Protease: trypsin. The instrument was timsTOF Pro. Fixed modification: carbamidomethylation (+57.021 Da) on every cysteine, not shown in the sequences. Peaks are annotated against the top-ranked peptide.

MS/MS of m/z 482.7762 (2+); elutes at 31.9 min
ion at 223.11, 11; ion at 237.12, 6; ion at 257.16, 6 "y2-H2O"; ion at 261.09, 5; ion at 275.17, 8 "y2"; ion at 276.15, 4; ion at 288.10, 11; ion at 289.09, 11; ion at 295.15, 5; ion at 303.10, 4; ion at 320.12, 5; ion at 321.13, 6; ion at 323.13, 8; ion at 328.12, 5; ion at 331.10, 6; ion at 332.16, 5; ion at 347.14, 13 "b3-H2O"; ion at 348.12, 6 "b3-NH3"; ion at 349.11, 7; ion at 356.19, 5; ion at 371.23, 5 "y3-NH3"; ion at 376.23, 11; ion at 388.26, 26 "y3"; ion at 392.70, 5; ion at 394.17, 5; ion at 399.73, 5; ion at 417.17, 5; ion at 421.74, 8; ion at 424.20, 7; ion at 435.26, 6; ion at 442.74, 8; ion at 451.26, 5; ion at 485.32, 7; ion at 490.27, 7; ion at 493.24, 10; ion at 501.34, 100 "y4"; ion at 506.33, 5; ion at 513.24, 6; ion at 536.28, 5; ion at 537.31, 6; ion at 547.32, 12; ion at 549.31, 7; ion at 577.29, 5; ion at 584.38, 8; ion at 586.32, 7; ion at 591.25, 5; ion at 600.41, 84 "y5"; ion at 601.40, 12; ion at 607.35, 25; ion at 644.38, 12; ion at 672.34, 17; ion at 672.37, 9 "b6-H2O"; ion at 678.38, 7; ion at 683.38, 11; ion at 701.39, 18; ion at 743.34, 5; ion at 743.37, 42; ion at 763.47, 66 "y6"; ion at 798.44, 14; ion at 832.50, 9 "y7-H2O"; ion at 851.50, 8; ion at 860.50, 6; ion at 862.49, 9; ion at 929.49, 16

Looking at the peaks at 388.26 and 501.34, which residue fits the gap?
The spacing of 113.08 matches leucine or isoleucine (L/I), whose residue mass is 113.08.

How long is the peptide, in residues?
8 residues.

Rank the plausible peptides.
NSYVIIQK
Estimated confidence: almost certain

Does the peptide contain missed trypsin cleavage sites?
None were missed.

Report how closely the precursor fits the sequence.
The expected m/z is 482.7767, making the error -1.1 ppm.

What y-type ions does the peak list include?
y2, y3, y4, y5 and y6.

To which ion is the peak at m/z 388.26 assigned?
m/z 388.26 corresponds to y3, i.e. the last 3 residues (IQK), charge 1+.